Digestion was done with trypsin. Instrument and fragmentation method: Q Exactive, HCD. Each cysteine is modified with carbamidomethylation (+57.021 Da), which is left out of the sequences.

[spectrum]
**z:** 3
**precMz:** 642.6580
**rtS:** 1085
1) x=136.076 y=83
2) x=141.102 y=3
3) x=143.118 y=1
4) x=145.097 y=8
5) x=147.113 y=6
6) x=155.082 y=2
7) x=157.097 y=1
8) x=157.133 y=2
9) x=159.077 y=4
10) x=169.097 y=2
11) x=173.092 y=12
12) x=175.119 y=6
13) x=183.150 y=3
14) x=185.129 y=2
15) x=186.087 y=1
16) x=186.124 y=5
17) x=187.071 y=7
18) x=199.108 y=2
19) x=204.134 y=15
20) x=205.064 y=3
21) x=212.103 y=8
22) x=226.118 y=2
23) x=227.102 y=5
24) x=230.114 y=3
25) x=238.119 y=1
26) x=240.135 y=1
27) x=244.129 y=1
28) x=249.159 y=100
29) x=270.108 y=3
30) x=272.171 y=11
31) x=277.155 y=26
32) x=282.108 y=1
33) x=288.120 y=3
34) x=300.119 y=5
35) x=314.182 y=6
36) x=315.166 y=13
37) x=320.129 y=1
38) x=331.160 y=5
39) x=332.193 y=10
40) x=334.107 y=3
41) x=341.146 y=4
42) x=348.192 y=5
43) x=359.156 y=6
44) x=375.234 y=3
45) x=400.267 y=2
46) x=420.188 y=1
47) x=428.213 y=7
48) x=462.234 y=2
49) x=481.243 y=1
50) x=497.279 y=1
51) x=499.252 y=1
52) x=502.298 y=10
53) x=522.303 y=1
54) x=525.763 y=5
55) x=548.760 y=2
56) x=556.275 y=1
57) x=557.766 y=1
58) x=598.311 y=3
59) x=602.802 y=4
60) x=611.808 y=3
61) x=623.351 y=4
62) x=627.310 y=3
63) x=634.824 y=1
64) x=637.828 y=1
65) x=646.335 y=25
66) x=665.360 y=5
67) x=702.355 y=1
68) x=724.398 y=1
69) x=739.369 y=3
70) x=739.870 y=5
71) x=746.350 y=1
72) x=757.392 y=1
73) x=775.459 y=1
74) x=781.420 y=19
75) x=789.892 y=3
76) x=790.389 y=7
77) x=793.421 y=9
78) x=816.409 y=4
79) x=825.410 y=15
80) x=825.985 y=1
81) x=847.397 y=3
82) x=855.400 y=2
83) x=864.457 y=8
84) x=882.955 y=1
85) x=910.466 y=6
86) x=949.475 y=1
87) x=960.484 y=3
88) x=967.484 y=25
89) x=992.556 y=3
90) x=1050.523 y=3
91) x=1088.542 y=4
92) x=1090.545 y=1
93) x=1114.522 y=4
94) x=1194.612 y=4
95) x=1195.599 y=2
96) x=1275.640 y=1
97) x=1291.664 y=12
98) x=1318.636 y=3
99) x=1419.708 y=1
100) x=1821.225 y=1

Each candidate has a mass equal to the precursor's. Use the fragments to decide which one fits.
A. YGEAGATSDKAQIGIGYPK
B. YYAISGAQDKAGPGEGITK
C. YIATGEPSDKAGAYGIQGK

C

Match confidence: 0.99
Peaks accounted for: 136.076 (imm(Y)), 145.097 (int. AT-CO), 147.113 (y1), 155.082 (int. AT-H2O), 157.133 (int. IA-CO), 159.077 (int. TG), 173.092 (int. AT), 185.129 (int. IA), 186.087 (int. QG), 186.124 (y2-H2O), 187.071 (int. GE), 199.108 (int. EP-CO), 204.134 (y2), 212.103 (int. ATG-H2O), 227.102 (int. EP), 230.114 (int. ATG), 244.129 (int. DK), 249.159 (a2), 270.108 (int. TGE-H2O), 277.155 (b2), 282.108 (int. PSD-H2O), 288.120 (int. TGE), 300.119 (int. PSD), 314.182 (y3-H2O), 315.166 (y3-NH3), 331.160 (int. SDK), 332.193 (y3), 348.192 (b3), 359.156 (int. ATGE), 428.213 (int. PSDK), 462.234 (int. YGIQ), 499.252 (int. PSDKA), 502.298 (y5), 556.275 (int. PSDKAG), 637.828 (y13-NH3²⁺), 646.335 (y13²⁺), 665.360 (y6), 739.369 (y15²⁺), 739.870 (y15²⁺ iso1), 789.892 (y16²⁺), 793.421 (y8), 816.409 (y17-H2O²⁺), 825.410 (y17²⁺), 864.457 (y9), 992.556 (y10), 1090.545 (y11-NH3), 1194.612 (y12), 1291.664 (y13)